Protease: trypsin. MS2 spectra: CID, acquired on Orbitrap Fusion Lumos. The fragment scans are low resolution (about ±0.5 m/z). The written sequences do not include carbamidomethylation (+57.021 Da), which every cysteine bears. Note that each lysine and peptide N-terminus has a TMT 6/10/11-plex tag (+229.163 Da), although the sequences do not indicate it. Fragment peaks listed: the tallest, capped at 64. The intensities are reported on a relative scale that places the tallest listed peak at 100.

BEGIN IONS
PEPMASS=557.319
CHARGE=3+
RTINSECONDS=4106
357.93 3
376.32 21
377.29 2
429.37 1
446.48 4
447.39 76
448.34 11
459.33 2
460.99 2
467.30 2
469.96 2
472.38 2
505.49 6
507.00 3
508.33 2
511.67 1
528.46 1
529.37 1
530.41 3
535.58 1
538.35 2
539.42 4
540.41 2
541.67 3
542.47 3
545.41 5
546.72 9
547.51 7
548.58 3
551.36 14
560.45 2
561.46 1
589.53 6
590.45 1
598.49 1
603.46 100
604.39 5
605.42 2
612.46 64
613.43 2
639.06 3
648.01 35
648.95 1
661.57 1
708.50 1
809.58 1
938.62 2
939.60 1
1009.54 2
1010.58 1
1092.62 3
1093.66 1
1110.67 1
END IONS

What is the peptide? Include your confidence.
LSYDTEATIAK
Confidence: 99%
Other contenders: nothing close

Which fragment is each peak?
603.46,b9-H2O 2+
447.39,y2
612.46,b9 2+
648.01,b10 2+
376.32,y1
551.36,parent-H2O 3+
448.34,y2 isotope
546.72,b8-H2O 2+
505.49,b7 2+
539.42,y8 2+
530.41,y8-H2O 2+
639.06,b10-H2O 2+
1092.62,b8-H2O
938.62,b6
377.29,y1 isotope
560.45,y3
1093.66,b8-H2O isotope
939.60,b6 isotope
561.46,y3 isotope

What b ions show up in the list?
b6, b7, b9 and b10.

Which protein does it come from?
Transaldolase (tal, Q5N127, Synechococcus sp.), residues 105 to 115 (other genes whose proteins hold it: 1).

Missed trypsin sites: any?
None were missed.